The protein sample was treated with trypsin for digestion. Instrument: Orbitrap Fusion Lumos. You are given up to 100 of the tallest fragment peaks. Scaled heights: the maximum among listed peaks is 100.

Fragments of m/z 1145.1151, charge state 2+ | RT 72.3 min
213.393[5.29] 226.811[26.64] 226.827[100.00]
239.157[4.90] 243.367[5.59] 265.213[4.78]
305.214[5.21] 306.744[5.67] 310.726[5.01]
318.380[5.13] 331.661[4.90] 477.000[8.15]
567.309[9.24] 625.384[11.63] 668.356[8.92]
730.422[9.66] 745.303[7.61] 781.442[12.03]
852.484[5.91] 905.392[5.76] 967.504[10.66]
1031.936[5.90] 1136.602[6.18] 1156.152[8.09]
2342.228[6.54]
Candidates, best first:
1) [TMTpro]-FDTIADNENLNISSK[TMTpro] (confidence 90%)
Elemental formula: C87[13C]14H163N21[15N]4O34
Monoisotopic mass: 2288.2145 Da
Matched intensity: 24%
Matched peaks:
intact tag	305.214
b2	567.309
y3	625.384
b3	668.356
b4	781.442
b5	852.484
b6	967.504
p-NH3²⁺	1136.602